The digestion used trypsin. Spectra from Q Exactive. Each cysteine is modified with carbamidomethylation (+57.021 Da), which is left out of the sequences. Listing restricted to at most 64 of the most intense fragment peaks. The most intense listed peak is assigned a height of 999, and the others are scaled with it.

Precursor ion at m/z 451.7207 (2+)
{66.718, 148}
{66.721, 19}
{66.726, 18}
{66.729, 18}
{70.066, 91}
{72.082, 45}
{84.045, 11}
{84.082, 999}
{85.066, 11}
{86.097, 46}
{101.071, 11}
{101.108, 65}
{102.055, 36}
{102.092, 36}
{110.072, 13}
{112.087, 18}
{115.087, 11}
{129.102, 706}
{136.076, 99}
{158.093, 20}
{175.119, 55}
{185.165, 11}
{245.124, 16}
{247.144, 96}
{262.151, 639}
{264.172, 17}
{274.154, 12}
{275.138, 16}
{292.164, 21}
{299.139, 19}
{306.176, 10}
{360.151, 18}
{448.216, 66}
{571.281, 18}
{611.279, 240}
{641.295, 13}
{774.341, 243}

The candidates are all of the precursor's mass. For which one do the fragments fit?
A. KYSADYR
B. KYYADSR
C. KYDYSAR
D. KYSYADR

B, sequence KYYADSR. Tally of matched b and y ions: 4 for A, 7 for B, 4 for C and 4 for D.

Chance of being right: 99%
Ion assignments:
- y1, 175.119
- y2, 262.151
- y4, 448.216
- y5, 611.279
- y6, 774.341
- b2, 292.164
- b5, 641.295
- y1-NH3, 158.093
- y2-NH3, 245.124
- y3-NH3, 360.151
- b2-H2O, 274.154
- b2-NH3, 275.138
- a1, 101.108
- a2, 264.172
- Imm-K-NH3, 84.082
- Imm-R-NH3, 112.087
- Imm-Y, 136.076